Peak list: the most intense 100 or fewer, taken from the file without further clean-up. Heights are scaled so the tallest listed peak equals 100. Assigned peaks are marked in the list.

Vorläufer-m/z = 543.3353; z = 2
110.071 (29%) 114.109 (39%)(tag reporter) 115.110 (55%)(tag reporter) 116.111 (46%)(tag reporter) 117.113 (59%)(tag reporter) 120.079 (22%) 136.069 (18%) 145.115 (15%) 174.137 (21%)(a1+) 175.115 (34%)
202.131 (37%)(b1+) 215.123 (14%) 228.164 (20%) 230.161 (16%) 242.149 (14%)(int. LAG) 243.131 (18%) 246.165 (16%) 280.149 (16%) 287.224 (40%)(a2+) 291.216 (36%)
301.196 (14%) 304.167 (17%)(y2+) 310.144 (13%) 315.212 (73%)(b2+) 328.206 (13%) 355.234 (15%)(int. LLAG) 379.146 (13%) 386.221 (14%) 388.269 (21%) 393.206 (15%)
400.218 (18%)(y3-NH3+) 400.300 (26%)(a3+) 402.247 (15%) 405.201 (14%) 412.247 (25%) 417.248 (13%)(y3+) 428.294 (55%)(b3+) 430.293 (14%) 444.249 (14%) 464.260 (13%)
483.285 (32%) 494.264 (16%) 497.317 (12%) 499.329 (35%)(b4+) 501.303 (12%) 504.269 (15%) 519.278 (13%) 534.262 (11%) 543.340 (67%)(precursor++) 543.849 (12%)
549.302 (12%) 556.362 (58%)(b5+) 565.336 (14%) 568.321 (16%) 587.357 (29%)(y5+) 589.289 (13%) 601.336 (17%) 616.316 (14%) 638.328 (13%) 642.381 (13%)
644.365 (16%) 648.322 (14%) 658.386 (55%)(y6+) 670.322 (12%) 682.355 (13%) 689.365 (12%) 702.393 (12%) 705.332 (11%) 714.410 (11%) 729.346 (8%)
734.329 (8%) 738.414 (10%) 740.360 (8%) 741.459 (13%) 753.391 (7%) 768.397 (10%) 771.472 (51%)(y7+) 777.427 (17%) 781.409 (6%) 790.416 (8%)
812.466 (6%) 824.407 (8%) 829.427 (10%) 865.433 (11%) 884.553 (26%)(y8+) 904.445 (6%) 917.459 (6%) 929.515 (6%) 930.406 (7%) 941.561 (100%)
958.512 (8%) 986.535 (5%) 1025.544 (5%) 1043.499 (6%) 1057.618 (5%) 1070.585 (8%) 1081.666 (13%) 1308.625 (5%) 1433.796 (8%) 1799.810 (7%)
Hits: {"(itraq4)-GLLAGILER": "confident"}
Mods: an iTRAQ 4-plex tag on the N-terminus
Elemental formula: C46[13C]3H88N13[15N]O13
Calculated monoisotopic mass: 1084.6726 Da
Precursor error: -15.3 ppm
Backbone bonds with an ion: 7 of 8
Taxon: Acidithiobacillus ferrooxidans
Precursor neutral mass: 1084.656 Da
Residues the ladder does not order: E8-R9

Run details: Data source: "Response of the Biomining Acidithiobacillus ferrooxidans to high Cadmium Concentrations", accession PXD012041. organism=Acidithiobacillus ferrooxidans ATCC 53993. Experimental condition: strain: ATCC 53993; material: cells; itraq mix: control (114), adapted to 100 mM CdSO4 (115), 60 min shock in 75 mM CdSO4 (116). Digestion enzyme: trypsin. The instrument in this experiment was TripleTOF 5600.